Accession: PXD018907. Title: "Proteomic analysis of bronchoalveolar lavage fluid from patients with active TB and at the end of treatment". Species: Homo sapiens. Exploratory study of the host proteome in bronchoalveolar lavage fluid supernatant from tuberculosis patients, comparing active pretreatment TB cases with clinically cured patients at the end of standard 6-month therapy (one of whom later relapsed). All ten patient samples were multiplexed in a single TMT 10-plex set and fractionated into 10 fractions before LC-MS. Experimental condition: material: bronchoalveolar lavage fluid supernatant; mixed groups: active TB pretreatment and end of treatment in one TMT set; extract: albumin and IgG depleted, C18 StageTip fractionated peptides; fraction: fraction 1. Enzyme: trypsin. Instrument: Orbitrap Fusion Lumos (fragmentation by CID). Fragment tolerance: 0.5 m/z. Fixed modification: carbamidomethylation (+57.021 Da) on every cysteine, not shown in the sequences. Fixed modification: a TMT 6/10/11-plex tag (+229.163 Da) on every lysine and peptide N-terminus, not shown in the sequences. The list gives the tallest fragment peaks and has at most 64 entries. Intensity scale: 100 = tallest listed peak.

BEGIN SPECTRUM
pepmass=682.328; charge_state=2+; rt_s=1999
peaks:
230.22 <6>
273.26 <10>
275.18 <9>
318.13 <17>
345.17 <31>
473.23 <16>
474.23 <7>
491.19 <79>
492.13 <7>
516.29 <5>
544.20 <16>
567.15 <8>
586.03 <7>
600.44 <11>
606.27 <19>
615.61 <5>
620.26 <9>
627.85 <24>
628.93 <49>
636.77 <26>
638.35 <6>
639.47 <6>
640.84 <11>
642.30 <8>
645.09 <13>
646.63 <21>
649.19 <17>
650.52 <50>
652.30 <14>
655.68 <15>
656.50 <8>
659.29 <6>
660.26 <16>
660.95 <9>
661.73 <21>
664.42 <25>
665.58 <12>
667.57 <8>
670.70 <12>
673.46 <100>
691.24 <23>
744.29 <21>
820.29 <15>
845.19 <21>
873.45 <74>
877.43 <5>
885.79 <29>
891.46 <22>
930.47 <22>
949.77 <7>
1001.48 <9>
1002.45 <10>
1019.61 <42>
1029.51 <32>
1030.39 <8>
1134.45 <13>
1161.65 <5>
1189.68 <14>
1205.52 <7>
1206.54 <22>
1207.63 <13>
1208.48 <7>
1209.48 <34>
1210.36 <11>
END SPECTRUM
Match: DQAEAEGVCR - confident
PTMs: only the fixed ones | Cleavages seen: 9 of 9 | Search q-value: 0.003 | Protein's organism: Homo sapiens | Specificity: one end was not made by the enzyme
Fragment ions:
491.19 → y4
873.45 → b6
1019.61 → y9
1029.51 → b8
345.17 → b1
691.24 → y6
930.47 → b7
891.46 → y8
744.29 → b5
318.13 → y2-NH3
473.23 → b2
544.20 → b3
820.29 → y7
1189.68 → b9
1002.45 → y9-NH3
1001.48 → y9-H2O or a8
620.26 → y5
1030.39 → b8 isotope
492.13 → y4 isotope
516.29 → a3
1161.65 → a9